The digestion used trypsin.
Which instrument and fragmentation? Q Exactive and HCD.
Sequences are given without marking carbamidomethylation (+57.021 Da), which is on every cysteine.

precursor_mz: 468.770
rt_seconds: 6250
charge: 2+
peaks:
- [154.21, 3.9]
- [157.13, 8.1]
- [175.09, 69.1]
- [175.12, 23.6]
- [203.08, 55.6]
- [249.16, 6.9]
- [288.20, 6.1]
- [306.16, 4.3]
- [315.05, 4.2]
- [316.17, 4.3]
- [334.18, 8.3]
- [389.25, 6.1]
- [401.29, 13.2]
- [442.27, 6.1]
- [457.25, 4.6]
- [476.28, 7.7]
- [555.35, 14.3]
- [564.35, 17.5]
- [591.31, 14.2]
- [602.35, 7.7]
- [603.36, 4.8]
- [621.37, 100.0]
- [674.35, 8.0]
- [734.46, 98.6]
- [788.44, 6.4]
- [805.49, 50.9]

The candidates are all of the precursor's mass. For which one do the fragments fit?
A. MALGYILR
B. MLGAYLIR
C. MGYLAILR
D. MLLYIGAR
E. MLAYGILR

Chosen: A (MALGYILR).

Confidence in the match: confident
Fragment assignments:
175.09 a2
175.12 y1
203.08 b2
288.20 y2
316.17 b3
334.18 internal LGY
401.29 y3
564.35 y4
621.37 y5
734.46 y6
805.49 y7